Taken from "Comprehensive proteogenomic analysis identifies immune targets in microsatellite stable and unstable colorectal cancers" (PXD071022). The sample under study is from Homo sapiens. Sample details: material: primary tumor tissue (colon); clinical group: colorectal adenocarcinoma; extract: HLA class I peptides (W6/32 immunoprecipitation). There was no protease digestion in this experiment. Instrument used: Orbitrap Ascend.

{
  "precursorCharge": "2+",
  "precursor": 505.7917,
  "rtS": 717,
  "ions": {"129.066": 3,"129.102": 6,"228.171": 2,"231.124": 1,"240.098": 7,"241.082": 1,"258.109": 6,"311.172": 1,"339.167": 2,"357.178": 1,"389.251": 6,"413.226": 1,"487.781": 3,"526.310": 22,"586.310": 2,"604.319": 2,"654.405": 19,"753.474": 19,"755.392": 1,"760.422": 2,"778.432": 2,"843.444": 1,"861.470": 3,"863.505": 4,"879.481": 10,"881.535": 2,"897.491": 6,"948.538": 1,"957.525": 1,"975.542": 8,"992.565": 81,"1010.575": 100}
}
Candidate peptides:
* EQVKHRTL (99%)
Modifications: none
Elemental formula: C43H75N15O13
Precursor mass error: +1.9 ppm
Share of listed intensity explained: 62%
Bonds covered: 7 of 7
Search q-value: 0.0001
Marked peaks: 240.098 b2-H2O; 241.082 b2-NH3; 258.109 b2; 339.167 b3-H2O; 357.178 b3; 389.251 y3; 526.310 y4; 604.319 b5-H2O; 654.405 y5; 753.474 y6; 760.422 b6-H2O; 778.432 b6; 861.470 b7-H2O; 879.481 b7; 881.535 y7; 1010.575 p